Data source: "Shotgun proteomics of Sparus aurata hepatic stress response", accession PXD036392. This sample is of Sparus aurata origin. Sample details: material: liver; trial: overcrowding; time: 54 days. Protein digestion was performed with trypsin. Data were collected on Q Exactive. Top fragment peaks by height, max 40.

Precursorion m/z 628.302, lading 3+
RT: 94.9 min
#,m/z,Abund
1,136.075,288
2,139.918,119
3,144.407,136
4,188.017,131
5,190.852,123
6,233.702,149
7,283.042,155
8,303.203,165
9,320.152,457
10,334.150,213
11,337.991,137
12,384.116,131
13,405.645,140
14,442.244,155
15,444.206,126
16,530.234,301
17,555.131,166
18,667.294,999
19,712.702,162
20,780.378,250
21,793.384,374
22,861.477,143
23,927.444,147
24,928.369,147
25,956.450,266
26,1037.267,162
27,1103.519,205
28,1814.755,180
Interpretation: [-17.0265]-QRFDHIFYTGNSMVGK - high
PTMs: cyclisation to pyroglutamate on the N-terminus | Theoretical neutral mass: 1881.8832 Da | Intensity explained: 52% | Bonds covered: 6 of 15 | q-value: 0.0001 | Protein match: Aldehyde dehydrogenase (aldh3a2b, A0A671W9Z7) | Residues: 179-194 | Observed mass: 1881.884 Da | Order not fixed by the main ion series: Q1-D4, T9-M13, V14-K16
What each peak is:
* 136.075 = Imm-Y
* 303.203 = y3+
* 334.150 = b5++
* 530.234 = b4+
* 667.294 = b5+
* 780.378 = b6+
* 793.384 = y8+
* 927.444 = b7+
* 956.450 = y9+
* 1103.519 = y10+